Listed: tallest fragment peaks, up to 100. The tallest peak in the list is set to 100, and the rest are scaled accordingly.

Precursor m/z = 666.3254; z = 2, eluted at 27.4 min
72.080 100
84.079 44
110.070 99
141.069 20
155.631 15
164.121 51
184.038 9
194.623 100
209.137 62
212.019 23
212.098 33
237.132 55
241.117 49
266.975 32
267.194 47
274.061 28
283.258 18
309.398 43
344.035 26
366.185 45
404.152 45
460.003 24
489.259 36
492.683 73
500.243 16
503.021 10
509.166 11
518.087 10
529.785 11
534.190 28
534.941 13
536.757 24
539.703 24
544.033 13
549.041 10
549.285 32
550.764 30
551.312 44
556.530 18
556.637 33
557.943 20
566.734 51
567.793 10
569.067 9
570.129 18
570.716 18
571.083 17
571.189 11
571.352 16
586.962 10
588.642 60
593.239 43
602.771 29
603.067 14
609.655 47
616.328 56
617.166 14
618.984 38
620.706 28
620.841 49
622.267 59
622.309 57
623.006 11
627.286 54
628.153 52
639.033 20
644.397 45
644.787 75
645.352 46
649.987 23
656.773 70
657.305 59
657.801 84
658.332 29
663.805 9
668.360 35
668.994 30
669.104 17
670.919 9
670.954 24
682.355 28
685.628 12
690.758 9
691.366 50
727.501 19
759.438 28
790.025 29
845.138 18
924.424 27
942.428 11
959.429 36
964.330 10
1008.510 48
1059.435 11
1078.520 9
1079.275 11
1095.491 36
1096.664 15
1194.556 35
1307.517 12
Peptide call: HVENFTDVNEK
Estimated confidence: very likely, 90%
PTMs: none
Molecular formula: C57H86N16O21
Monoisotopic mass: 1330.6153 Da
Precursor error: +15.7 ppm
Intensity explained: 20%
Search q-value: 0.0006
Species: Haloferax mediterranei
Identified fragments: 72.080 -> imm V | 110.070 -> imm H | 209.137 -> a2 | 237.132 -> b2 | 489.259 -> y4 | 627.286 -> b5 | 657.305 -> parent-H2O^2 | 657.801 -> parent-NH3^2 | 924.424 -> b8-H2O | 942.428 -> b8 | 1095.491 -> y9 | 1194.556 -> y10

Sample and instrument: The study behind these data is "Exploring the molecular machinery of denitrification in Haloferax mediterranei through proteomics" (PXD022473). The sample originates from Haloferax mediterranei ATCC 33500. Experimental condition: strain: R-4 (ATCC 33500); material: membrane fraction (detergent micelles); genotype: wild type; treatment: anaerobic with 50 mM nitrate (denitrifying); time: 6 days anaerobic incubation; medium: 20% salt water with 0.5% yeast extract; extract: Triton X-100 solubilised membrane proteins; method: reversed-phase peptide LC, positive ESI QTOF, Auto MS/MS. Digest: trypsin. Fragmentation technique: CID.